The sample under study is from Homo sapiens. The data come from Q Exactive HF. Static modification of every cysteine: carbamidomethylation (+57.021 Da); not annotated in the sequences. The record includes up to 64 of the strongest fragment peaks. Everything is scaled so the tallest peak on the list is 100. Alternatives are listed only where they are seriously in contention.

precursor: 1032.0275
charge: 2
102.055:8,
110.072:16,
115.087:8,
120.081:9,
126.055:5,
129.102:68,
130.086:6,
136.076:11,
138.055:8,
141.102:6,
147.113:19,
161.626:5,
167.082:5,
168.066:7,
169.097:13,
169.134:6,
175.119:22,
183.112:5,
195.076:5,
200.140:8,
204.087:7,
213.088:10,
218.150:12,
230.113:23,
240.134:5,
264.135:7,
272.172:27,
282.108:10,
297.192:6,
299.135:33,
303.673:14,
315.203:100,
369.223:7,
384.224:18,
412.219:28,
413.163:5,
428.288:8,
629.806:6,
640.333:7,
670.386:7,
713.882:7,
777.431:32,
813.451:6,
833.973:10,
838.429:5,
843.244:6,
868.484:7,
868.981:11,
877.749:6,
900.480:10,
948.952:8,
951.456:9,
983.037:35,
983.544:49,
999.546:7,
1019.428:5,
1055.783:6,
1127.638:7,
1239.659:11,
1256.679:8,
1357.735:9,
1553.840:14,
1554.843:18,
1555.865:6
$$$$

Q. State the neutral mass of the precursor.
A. Evaluating 2 × (m/z − 1.00728) gives 2062.040 Da.

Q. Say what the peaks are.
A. 147.113 y1 +K, 218.150 y2 +A, 315.203 y3 +P, 428.288 y4 +I, 670.386 y6 +NQ, 900.480 y8 +TE, 999.546 y9 +V, 1127.638 y10 +K, 1256.679 y11 +E, 1357.735 y12 +T, 1553.840 y14 +PV, 777.431 y14++, 833.973 y15++ +L, 230.113 b2 +TQ, 129.102 y1-H2O, 130.086 y1-NH3, 200.140 y2-H2O, 297.192 y3-H2O, 1239.659 y11-NH3, 868.484 y16-H3PO4++, 213.088 b2-NH3, 299.135 b3-H3PO4, 412.219 b4-H3PO4, 838.429 b8-H3PO4, 983.037 precursor-H3PO4++, 141.102 internal-PA-CO, 169.097 internal-PA, 102.055 E immonium, 868.981 y16-H3PO4++ iso1, 983.544 precursor-H3PO4++ iso1, 1554.843 y14 iso1, 1555.865 y14 iso2

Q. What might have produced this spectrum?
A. TQS[Phospho]LPVTEKVTENQIPAK
Certainty: 99%

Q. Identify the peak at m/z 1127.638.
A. That's y10 at m/z 1127.638, in other words the last 10 residues (KVTENQIPAK), charge 1+.

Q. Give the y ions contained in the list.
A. y1, y2, y3, y4, y6, y8, y9, y10, y11, y12, y14 and y15.

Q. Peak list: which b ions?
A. b2.

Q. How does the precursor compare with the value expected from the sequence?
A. The calculated m/z is 1032.0247, so the error is +2.8 ppm.